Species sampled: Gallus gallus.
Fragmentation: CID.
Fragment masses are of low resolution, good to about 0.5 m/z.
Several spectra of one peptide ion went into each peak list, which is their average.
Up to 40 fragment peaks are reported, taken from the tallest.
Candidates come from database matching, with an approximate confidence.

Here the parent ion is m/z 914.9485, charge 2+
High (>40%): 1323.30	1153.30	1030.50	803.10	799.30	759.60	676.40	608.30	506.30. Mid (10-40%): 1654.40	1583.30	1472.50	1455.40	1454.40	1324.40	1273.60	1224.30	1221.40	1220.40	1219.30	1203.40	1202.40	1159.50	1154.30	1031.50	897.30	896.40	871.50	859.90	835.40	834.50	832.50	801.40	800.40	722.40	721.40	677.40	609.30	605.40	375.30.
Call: Q(pyro)ISPFNEPTGVAVMEAR 99%
Formula: C80H125N21O26S | Intensity explained: 75% | Backbone bonds with an ion: 12 of 16 | Source protein: Vitellogenin-2 (VTG2, P02845) | Residues: 243-259 | Taxon: Gallus gallus | Residues whose order the peaks leave open: P4-F5, G10-V11, E15-R17
Annotation: {"y3": 375.30, "y4": 506.30, "y5": 605.40, "y6": 676.40, "y8": 832.50, "y10": 1030.50, "y11": 1159.50, "y12": 1273.60, "y14^2": 759.60, "y15^2": 803.10, "y16^2": 859.90, "b7": 799.30, "b8": 896.40, "b11": 1153.30, "b12": 1224.30, "b13": 1323.30, "b14": 1454.40, "y6 isotope": 677.40, "b7 isotope": 800.40, "y10 isotope": 1031.50, "b11 isotope": 1154.30, "b13 isotope": 1324.40, "b14 isotope": 1455.40}